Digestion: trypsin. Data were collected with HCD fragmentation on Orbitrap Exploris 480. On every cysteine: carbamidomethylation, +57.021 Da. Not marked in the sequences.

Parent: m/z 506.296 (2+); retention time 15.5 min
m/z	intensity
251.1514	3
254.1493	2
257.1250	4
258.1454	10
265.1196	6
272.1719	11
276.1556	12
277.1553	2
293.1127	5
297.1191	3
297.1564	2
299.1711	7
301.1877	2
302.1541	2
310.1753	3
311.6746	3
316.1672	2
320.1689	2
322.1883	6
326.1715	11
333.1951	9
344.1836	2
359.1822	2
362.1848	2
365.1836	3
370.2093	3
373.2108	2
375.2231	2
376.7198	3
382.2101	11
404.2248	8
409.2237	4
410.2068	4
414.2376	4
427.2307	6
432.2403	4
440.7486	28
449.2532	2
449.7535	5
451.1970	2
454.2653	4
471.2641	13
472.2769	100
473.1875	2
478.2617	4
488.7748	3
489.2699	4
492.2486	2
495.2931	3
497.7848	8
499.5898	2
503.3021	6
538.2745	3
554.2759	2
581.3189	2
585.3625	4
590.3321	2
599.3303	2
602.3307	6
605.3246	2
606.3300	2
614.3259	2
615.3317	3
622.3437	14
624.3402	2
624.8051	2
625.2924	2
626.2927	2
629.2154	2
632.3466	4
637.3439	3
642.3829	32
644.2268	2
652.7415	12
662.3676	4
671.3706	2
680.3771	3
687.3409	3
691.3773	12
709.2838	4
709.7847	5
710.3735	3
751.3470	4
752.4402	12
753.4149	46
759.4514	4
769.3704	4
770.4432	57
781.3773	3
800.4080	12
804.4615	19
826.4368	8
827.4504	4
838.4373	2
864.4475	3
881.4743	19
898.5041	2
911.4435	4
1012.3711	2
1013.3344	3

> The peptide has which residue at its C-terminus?
Lysine (K)

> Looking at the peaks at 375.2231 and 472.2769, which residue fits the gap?
The gap comes to 97.0538. The residue that fits is proline (P), residue mass 97.0528.

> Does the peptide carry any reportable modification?
None to report.

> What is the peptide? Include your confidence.
LQQGIPVEK
Match confidence: 0.99

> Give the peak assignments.
internal QQ at 257.13, y2-H2O at 258.15, y2 at 276.16, internal QGI at 299.17, internal PVE at 326.17, b3 at 370.21, y3 at 375.22, y7-H2O 2+ at 376.72, b4-H2O at 409.22, b4-NH3 at 410.21, b4 at 427.23, y8-H2O 2+ at 440.75, y8 2+ at 449.75, y4-H2O at 454.27, y4 at 472.28, precursor-NH3 2+ at 497.78, y5 at 585.36, y6 at 642.38, y7-NH3 at 753.41, y7 at 770.44, y8-NH3 at 881.47, y8 at 898.50

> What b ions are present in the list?
b3 and b4.